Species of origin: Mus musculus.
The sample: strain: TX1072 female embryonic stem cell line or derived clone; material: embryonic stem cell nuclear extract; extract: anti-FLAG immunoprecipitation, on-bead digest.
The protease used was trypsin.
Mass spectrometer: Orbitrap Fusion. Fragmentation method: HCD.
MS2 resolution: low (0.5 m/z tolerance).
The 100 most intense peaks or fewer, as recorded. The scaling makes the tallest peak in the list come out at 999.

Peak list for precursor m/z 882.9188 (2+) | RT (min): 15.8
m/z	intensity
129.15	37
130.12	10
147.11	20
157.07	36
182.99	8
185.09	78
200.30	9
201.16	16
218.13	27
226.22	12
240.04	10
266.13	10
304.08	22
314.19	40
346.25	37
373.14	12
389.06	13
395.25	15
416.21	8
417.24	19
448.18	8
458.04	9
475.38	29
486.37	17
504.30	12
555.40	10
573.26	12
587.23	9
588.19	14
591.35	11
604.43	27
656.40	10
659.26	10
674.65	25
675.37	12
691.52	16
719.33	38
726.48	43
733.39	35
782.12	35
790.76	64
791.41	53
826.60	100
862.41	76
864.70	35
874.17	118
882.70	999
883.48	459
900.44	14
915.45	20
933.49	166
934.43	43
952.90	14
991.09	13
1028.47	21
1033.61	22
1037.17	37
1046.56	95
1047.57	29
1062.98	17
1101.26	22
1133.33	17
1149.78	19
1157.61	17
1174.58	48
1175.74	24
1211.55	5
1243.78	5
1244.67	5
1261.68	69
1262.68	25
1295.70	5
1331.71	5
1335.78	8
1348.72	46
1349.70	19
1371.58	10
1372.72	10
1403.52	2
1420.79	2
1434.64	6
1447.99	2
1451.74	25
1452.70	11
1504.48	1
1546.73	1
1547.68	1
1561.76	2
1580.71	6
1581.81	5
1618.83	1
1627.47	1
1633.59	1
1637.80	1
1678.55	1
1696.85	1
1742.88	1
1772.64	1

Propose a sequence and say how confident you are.
IAECSSQLAEEEEKAK, probability 0.99

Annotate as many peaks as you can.
mz,ion
129.15,y1-18
147.11,y1
157.07,a2
185.09,b2
200.30,y2-18
201.16,y2-17
218.13,y2
314.19,b3
346.25,y3
389.06,a4
417.24,b4
475.38,y4
486.37,b5-18
504.30,b5
573.26,b6-18
587.23,y5-17
591.35,b6
604.43,y5
719.33,b7
726.48,y13^2
733.39,y6
790.76,y14^2
826.60,y15^2
862.41,y7
874.17,precursor-18^2
915.45,y8-18
933.49,y8
934.43,y8 isotope
1028.47,y9-18
1046.56,y9
1047.57,y9 isotope
1157.61,y10-17
1174.58,y10
1175.74,y10 isotope
1243.78,y11-18
1261.68,y11
1262.68,y11 isotope
1331.71,y12-17
1348.72,y12
1349.70,y12 isotope
1434.64,y13-17
1451.74,y13
1452.70,y13 isotope
1547.68,b14
1580.71,y14
1581.81,y14 isotope
1618.83,b15

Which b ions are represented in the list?
b2, b3, b4, b5, b6, b7, b14 and b15.

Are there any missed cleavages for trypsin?
The enzyme failed to cut after K14, giving a count of 1.

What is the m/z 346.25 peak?
Ion: y3. m/z: 346.25. Corresponds to the last 3 residues (KAK), charge 1+.

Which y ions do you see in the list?
y1, y2, y3, y4, y5, y6, y7, y8, y9, y10, y11, y12, y13, y14 and y15.